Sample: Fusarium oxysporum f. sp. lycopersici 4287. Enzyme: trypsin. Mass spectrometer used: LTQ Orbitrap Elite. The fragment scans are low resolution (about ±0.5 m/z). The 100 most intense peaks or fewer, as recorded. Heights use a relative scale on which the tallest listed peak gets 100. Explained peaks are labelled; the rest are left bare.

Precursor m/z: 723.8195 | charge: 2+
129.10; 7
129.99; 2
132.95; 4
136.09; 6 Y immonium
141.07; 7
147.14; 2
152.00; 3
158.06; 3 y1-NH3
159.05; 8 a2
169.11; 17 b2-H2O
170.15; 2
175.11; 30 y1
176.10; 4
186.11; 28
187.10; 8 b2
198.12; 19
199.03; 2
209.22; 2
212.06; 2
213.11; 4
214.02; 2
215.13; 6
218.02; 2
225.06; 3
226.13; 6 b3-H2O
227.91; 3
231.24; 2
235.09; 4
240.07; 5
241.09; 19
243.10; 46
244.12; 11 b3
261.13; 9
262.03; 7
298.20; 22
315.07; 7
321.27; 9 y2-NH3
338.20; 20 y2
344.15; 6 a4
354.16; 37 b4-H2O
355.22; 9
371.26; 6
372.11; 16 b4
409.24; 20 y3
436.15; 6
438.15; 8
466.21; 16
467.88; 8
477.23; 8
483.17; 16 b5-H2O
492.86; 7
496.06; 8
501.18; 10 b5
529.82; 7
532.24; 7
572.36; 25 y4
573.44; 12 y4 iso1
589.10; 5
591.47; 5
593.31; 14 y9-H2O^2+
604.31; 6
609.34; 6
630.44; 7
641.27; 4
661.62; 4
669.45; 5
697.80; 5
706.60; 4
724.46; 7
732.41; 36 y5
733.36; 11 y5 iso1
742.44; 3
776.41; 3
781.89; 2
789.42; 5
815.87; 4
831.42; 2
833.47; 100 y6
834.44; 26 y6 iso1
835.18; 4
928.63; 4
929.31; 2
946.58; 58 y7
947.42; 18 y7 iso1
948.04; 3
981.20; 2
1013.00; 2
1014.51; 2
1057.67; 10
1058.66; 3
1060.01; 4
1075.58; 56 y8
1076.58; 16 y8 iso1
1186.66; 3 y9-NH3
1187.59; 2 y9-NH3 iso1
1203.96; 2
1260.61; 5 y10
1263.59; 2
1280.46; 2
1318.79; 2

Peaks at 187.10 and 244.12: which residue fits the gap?
The gap comes to 57.02. The residue that fits is glycine (G), residue mass 57.02.

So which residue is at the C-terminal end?
Arginine, i.e. R.

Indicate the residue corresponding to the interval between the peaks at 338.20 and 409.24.
The two peaks differ by 71.04; this matches alanine (A), residue mass 71.04.

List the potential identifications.
EGGQELTC(+57.02)YAYR
Match confidence: very strong, 99%
Not ruled out: nothing close

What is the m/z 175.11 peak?
m/z 175.11 is due to y1, that is, the last residue (R), charge 1+.

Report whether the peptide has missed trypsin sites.
Zero.

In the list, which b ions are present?
b2, b3, b4 and b5.

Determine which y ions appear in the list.
y1, y2, y3, y4, y5, y6, y7, y8 and y10.